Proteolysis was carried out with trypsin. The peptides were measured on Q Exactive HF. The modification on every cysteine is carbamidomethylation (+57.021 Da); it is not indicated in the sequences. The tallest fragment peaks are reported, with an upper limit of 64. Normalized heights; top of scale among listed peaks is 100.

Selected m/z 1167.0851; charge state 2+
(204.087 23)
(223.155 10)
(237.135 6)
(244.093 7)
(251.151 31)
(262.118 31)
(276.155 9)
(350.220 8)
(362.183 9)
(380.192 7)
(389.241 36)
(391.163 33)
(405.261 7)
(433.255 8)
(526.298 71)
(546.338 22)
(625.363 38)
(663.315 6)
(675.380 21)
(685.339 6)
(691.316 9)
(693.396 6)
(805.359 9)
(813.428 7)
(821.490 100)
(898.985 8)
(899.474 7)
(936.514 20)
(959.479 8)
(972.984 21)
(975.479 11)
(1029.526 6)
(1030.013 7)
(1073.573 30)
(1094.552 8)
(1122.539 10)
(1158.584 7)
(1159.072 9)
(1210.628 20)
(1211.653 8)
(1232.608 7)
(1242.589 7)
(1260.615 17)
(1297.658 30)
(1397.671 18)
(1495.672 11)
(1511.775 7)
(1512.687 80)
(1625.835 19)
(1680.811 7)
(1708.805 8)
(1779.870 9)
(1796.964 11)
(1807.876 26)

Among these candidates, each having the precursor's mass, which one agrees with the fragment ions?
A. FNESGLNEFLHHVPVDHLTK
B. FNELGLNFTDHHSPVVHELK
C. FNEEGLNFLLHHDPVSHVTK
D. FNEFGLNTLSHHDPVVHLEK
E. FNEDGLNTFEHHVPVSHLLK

Best fit: D

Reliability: very high
Peaks accounted for:
mz,ion
821.490,y7
1512.687,b13
526.298,y4
625.363,y5
389.241,y3
391.163,b3
251.151,internal-HL
262.118,b2
1297.658,y11
1073.573,y9
1807.876,b16
546.338,internal-PVVHL
675.380,internal-PVVHLE
972.984,b17^2
936.514,y8
1210.628,y10
1625.835,y14
1397.671,b12
1260.615,b11
1495.672,b13-NH3
223.155,internal-HL-CO
1779.870,a16
276.155,y2
362.183,internal-HLE-H2O
691.316,b6-NH3
805.359,b14^2
350.220,internal-VHL
1708.805,b15
433.255,internal-PVVH
1232.608,a11
380.192,internal-HLE
244.093,internal-NE
1680.811,a15
1511.775,y13
1158.584,precursor-NH3^2
1242.589,b11-H2O
813.428,y14^2
1029.526,b18^2
237.135,internal-VH